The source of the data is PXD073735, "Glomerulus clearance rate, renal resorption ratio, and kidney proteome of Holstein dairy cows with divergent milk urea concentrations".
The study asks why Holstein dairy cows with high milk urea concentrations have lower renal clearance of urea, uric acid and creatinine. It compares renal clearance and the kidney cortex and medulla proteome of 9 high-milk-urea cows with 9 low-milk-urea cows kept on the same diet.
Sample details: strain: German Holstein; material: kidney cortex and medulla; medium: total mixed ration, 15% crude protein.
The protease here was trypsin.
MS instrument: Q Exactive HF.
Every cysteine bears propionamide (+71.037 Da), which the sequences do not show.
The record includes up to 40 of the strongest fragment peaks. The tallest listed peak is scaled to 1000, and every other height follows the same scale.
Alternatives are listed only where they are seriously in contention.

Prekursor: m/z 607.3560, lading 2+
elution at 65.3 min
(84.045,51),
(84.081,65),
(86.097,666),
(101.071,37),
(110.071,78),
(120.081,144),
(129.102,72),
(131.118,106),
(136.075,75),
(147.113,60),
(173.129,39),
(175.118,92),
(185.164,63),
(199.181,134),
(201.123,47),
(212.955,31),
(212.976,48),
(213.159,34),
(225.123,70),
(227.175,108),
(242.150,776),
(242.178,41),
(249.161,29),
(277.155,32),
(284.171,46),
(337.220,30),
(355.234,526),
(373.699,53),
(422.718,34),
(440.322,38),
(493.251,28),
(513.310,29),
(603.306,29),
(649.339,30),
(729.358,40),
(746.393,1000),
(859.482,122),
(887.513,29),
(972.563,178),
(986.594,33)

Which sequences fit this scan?
LQLIPGVNGFR 0.99

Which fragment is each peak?
imm. Q-NH3 at 84.045; imm. L/I at 86.097; imm. Q at 101.071; imm. F at 120.081; y1 at 175.118; internal-LI-CO at 199.181; b2-NH3 at 225.123; internal-LI at 227.175; b2 at 242.150; b3-H2O at 337.220; b3 at 355.234; y7 2+ at 373.699; y4 at 493.251; y6 at 649.339; y7 at 746.393; y8 at 859.482; y9 at 972.563